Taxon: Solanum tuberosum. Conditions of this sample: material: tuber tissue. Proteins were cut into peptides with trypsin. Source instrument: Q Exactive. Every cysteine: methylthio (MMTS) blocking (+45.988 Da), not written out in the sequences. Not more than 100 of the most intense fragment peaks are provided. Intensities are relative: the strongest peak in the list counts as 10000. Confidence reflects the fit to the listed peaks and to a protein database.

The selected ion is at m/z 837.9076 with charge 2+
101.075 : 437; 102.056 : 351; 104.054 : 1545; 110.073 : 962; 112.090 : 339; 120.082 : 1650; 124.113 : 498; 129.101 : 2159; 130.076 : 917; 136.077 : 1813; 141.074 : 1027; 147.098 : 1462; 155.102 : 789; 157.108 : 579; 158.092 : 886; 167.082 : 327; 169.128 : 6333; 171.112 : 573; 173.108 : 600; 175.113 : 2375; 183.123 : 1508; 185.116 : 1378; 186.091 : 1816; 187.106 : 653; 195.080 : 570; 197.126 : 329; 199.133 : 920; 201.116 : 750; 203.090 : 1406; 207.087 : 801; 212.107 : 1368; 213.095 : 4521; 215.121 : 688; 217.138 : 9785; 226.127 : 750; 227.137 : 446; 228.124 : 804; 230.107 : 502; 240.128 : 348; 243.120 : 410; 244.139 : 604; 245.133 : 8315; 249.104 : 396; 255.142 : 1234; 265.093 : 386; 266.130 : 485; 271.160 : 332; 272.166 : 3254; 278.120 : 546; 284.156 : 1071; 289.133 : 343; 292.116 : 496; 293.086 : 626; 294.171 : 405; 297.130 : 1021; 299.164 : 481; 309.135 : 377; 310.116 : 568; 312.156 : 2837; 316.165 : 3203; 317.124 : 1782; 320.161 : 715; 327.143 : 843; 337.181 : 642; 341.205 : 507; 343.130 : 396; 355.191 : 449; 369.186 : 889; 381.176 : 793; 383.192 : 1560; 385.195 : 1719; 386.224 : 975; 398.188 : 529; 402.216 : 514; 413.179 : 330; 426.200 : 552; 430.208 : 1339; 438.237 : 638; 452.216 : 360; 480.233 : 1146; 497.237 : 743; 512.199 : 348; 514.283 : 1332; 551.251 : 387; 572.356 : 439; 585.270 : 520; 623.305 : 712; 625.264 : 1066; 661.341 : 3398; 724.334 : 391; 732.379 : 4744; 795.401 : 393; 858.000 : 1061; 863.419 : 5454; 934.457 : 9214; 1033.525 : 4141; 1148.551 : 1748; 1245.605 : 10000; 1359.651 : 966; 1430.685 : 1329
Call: IMANPDVAMAFQNPR - confident, 99%
Modified residues: none; Molecular formula: C72H115N21O21S2; Mass error: -0.7 ppm; Bond coverage: 9 of 14; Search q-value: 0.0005; Neutral mass: 1673.801 Da
Peaks accounted for: 104.05 imm. M; 120.08 imm. F; 157.11 y1-H2O+; 158.09 y1-NH3+; 171.11 VA internal; 217.14 a2+; 245.13 b2+; 255.14 y2-NH3+; 312.16 PDV internal; 369.19 y3-NH3+; 383.19 PDVA internal; 402.22 a4+; 426.20 NPDV internal; 430.21 b4+; 585.27 PDVAMA internal; 623.31 y11++; 625.26 b6-NH3+; 661.34 y5+; 724.33 b7-NH3+; 732.38 y6+; 863.42 y7+; 934.46 y8+; 1033.53 y9+; 1148.55 y10+; 1245.61 y11+; 1359.65 y12+; 1430.69 y13+